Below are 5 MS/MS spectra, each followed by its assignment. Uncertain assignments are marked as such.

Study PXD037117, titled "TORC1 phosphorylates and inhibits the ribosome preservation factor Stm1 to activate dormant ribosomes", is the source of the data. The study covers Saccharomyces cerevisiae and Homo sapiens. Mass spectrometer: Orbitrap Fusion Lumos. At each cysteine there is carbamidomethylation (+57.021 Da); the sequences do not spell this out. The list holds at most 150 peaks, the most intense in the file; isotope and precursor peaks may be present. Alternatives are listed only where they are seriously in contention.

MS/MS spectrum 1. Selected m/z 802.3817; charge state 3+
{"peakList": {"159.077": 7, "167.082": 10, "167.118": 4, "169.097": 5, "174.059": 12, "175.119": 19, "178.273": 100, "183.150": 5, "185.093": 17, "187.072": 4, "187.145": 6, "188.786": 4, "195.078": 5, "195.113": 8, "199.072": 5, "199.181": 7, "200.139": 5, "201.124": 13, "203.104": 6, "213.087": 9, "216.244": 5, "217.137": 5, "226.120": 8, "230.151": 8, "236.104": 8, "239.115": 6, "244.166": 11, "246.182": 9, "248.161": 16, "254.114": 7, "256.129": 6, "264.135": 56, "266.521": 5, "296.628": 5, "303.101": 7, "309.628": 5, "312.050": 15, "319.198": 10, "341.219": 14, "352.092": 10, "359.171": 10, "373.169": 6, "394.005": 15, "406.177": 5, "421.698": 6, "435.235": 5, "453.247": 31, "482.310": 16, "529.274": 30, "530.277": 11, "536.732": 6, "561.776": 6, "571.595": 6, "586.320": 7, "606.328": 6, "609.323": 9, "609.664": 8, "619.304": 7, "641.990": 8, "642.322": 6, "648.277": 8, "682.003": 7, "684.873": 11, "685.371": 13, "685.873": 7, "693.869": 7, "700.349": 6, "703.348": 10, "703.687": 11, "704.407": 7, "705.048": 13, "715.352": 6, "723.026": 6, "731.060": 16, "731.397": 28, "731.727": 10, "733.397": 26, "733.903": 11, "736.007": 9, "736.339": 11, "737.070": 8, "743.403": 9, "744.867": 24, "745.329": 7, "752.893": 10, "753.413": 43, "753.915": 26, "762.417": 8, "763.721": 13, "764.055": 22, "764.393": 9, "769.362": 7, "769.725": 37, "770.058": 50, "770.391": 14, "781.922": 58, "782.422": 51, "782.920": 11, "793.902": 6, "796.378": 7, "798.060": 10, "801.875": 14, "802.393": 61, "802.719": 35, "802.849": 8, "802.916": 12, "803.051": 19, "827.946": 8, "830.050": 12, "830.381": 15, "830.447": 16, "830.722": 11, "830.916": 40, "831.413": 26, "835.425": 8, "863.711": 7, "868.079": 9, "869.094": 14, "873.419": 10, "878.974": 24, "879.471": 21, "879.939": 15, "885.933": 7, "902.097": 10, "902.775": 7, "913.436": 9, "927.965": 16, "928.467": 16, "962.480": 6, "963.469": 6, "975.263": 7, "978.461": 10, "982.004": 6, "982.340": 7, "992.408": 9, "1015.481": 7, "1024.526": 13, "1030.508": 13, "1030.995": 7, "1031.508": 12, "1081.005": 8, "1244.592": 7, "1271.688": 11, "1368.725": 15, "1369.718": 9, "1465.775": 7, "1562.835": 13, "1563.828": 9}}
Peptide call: KAPSS[Phospho]PPPPPPPLRSDS[Phospho]FAATK - moderate, 75%; else KAPSS[Phospho]PPPPPPPLRS[Phospho]DSFAATK - very low, 15%; else KAPS[Phospho]SPPPPPPPLRSDS[Phospho]FAATK - very low, 5%
Too few site-determining ions to place the modification firmly.
Fragment assignments (top candidate):
200.139	b2
230.151	y2-H2O
248.161	y2
256.129	int APS
319.198	y3
352.092	int PSS[Phospho]
359.171	int RSD
373.169	b7++
421.698	b8++
453.247	b5-H3PO4
606.328	y6-H3PO4
648.277	b6
684.873	y13-H3PO4++
685.371	y13-H3PO4++ 13C
685.873	y13-H3PO4++ 13C2
733.397	y14-H3PO4++
733.903	y14-H3PO4++ 13C
736.007	y20+++
736.339	y20+++ 13C
745.329	b7
769.725	p-H3PO4+++
770.058	p-H3PO4+++ 13C
770.391	p-H3PO4+++ 13C2
781.922	y15-H3PO4++
782.422	y15-H3PO4++ 13C
782.920	y15-H3PO4++ 13C2
793.902	b15++
796.378	p-H2O+++
802.393	p+++
802.719	p+++ 13C
803.051	p+++ 13C2
830.447	y16-H3PO4++
830.916	y15++
831.413	y15++ 13C
878.974	y17-H3PO4++
879.471	y17-H3PO4++ 13C
885.933	b17-H3PO4++
927.965	y17++
928.467	y17++ 13C
962.480	y18-H3PO4++
1030.508	b20-H3PO4++
1030.995	b20-H3PO4++ 13C
1031.508	b20-H3PO4++ 13C2
1271.688	y12-H3PO4
1368.725	y13-H3PO4
1369.718	y13-H3PO4 13C
1465.775	y14-H3PO4
1562.835	y15-H3PO4
1563.828	y15-H3PO4 13C

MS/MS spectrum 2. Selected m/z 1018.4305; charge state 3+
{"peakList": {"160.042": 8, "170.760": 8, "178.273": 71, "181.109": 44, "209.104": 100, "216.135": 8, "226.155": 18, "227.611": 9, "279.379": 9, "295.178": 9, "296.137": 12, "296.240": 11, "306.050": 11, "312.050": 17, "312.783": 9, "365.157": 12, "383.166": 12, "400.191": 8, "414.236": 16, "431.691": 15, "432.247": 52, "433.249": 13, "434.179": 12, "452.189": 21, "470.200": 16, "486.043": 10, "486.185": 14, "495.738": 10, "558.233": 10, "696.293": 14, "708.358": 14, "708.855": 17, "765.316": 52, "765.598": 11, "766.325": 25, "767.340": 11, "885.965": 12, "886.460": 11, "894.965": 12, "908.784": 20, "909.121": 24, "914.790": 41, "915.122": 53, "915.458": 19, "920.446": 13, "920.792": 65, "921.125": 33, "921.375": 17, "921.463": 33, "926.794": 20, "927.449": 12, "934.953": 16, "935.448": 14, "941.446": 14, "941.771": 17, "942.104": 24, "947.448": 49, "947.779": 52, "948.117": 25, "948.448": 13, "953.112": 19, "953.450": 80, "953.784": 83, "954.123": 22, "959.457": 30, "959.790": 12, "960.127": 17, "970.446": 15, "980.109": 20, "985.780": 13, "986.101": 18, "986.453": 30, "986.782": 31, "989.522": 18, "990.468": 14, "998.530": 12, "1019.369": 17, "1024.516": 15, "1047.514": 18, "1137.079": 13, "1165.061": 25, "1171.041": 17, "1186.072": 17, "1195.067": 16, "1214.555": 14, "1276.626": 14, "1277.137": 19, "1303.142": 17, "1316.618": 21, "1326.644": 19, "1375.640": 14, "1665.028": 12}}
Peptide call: unassigned

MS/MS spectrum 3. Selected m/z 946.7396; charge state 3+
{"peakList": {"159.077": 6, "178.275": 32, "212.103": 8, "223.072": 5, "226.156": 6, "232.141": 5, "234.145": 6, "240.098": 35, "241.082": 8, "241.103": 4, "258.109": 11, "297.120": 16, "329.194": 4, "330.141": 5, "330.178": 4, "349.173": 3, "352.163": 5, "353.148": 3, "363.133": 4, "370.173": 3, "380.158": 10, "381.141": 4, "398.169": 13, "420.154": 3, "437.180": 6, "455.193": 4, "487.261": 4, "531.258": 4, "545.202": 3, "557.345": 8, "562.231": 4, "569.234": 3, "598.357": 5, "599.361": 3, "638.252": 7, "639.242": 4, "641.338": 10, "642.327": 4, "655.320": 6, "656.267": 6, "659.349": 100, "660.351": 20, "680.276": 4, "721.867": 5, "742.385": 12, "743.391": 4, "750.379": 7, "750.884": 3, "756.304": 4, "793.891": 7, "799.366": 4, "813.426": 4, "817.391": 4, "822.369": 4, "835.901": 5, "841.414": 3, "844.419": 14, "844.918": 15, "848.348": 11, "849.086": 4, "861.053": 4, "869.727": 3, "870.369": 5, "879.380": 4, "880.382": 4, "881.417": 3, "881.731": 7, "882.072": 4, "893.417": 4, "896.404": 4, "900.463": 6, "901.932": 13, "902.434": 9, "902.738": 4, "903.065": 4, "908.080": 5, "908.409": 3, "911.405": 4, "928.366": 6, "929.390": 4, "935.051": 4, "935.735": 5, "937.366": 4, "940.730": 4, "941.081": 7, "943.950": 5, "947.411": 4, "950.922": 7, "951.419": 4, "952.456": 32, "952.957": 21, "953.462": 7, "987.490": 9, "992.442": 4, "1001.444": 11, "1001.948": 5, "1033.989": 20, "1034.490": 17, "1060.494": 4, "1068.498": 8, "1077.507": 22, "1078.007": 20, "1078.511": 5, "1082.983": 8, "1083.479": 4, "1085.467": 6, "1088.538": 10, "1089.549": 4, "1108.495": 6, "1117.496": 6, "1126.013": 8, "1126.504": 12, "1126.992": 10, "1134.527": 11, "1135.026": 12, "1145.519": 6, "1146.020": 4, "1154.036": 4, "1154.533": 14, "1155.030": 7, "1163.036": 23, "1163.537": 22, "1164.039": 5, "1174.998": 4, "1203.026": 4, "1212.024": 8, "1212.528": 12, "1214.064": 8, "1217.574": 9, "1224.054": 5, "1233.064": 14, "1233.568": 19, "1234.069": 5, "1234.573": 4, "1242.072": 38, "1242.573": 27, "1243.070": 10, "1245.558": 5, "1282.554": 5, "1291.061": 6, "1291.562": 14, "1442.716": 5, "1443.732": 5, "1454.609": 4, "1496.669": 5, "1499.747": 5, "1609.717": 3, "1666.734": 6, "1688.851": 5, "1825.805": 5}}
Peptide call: EQGTGNSYTDTSGPKETSSAT[Phospho]PGRDSK - very high, 98%
Modifications: phosphorylation on T21 | Residues the ladder does not order: E1-Q2, G3-T4, G5-S7, T11-S12, G13-T17, A20-T21, P22-R24, S26-K27
Fragment assignments:
159.077	int GT
226.156	int PK
234.145	y2
240.098	b2-H2O
241.082	b2-NH3
241.103	b2-H2O 13C
258.109	b2
297.120	b3-H2O
330.141	int GTGN
330.178	y6++
349.173	y3
398.169	b4-H2O
455.193	b5-H2O
487.261	y4-H2O
569.234	b6-H2O
641.338	y6-H2O
642.327	y6-NH3
656.267	b7-H2O
659.349	y6
660.351	y6 13C
721.867	y14-H3PO4++
742.385	y7-H3PO4
743.391	y7-H3PO4 13C
750.379	y15-H3PO4++
750.884	y15-H3PO4++ 13C
793.891	y16-H3PO4++
799.366	y15++
813.426	y8-H3PO4
844.419	y17-H3PO4++
844.918	y17-H3PO4++ 13C
861.053	y25+++
893.417	y17++
900.463	y9-H3PO4
901.932	y18-H3PO4++
902.434	y18-H3PO4++ 13C
911.405	y8
950.922	y18++
951.419	y18++ 13C
952.456	y19-H3PO4++
952.957	y19-H3PO4++ 13C
953.462	y19-H3PO4++ 13C2
987.490	y10-H3PO4
992.442	y19-H2O++
1001.444	y19++
1001.948	y19++ 13C
1033.989	y20-H3PO4++
1034.490	y20-H3PO4++ 13C
1077.507	y21-H3PO4++
1078.007	y21-H3PO4++ 13C
1078.511	y21-H3PO4++ 13C2
1082.983	y20++
1083.479	y20++ 13C
1085.467	y10
1088.538	y11-H3PO4
1089.549	y11-H3PO4 13C
1117.496	y21-H2O++
1134.527	y22-H3PO4++
1135.026	y22-H3PO4++ 13C
1163.036	y23-H3PO4++
1163.537	y23-H3PO4++ 13C
1164.039	y23-H3PO4++ 13C2
1174.998	y22-NH3++
1203.026	y23-H2O++
1212.024	y23++
1212.528	y23++ 13C
1217.574	y12-H3PO4
1242.072	y25-H3PO4++
1242.573	y25-H3PO4++ 13C
1243.070	y25-H3PO4++ 13C2
1282.554	y25-NH3++
1291.061	y25++
1291.562	y25++ 13C
1442.716	y14-H3PO4
1443.732	y14-H3PO4 13C
1499.747	y15-H3PO4
1666.734	y16-H2O

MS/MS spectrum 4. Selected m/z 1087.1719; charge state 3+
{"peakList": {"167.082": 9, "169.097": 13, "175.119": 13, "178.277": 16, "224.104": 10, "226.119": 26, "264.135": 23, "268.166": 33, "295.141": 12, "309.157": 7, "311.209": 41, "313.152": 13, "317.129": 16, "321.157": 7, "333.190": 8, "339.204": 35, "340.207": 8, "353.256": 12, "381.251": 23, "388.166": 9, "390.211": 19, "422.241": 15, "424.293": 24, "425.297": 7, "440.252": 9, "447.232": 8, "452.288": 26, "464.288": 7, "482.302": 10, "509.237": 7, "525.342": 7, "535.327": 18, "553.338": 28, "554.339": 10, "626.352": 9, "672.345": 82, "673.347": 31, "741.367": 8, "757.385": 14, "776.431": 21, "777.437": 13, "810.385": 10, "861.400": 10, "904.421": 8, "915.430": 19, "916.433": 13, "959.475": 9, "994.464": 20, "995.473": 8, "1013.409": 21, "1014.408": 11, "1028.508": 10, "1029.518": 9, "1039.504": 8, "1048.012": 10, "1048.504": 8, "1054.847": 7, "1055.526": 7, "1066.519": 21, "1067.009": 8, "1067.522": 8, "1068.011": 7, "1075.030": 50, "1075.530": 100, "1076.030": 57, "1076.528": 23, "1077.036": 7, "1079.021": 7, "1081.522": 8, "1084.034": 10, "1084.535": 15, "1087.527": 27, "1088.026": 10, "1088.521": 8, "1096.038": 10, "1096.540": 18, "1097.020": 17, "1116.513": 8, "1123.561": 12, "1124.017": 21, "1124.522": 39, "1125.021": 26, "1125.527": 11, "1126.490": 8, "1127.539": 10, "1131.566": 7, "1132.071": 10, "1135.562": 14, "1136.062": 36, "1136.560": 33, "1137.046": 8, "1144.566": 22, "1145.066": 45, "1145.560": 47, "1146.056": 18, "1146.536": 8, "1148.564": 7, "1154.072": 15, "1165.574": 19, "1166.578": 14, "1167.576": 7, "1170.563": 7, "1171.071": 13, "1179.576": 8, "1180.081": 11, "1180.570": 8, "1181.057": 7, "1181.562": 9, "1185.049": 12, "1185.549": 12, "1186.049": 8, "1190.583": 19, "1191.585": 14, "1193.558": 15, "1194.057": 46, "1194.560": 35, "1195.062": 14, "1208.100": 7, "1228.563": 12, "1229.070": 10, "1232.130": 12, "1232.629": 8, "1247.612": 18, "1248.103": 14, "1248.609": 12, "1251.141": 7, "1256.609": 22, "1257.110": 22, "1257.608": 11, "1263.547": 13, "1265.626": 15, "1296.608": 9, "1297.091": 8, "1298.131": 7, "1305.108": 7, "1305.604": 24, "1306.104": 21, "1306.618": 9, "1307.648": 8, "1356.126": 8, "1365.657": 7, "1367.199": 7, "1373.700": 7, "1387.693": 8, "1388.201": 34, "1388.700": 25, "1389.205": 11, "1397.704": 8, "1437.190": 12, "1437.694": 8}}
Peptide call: APGLITPGS[Phospho]PPPAQQNQYVHISSS[Phospho]PQNTGR - high, 85%; else APGLITPGS[Phospho]PPPAQQNQYVHIS[Phospho]SSPQNTGR - very low, 5%
Too few site-determining ions to place the modification firmly.
Modifications: phosphorylation on S9 and phosphorylation on S24 | Residues the ladder does not order: A1-P2, P7-S9, A13-V19, S22-S24, P25-Q26, T28-G29
Fragment assignments (top candidate):
169.097	b2
175.119	y1
226.119	b3
268.166	int PGL
311.209	a4
333.190	y3
339.204	b4
340.207	b4 13C
381.251	int PGLI
424.293	a5
425.297	a5 13C
447.232	y4
452.288	b5
482.302	int PGLIT
525.342	a6
535.327	b6-H2O
553.338	b6
554.339	b6 13C
672.345	y6
673.347	y6 13C
741.367	y7-H3PO4
776.431	b9-H3PO4
777.437	b9-H3PO4 13C
915.430	y9-H3PO4
916.433	y9-H3PO4 13C
1013.409	y9
1014.408	y9 13C
1028.508	y10-H3PO4
1029.518	y10-H3PO4 13C
1096.038	y20-H3PO4++
1096.540	y20-H3PO4++ 13C
1126.490	y10
1144.566	y21-H3PO4++
1145.066	y21-H3PO4++ 13C
1145.560	y21-H3PO4++ 13C2
1146.056	y21-H3PO4++ 13C3
1165.574	b12
1166.578	b12 13C
1167.576	b12 13C2
1185.049	y21-NH3++
1185.549	y21-NH3++ 13C
1186.049	y21-NH3++ 13C2
1193.558	y21++
1263.547	y11
1305.108	y24-H3PO4++

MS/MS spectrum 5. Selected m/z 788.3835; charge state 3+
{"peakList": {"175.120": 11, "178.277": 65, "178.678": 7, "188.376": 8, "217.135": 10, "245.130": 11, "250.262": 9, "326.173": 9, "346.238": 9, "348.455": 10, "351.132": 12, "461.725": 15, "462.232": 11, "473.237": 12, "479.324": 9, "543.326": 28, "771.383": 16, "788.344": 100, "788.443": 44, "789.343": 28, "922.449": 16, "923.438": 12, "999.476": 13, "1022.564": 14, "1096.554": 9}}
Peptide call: not identified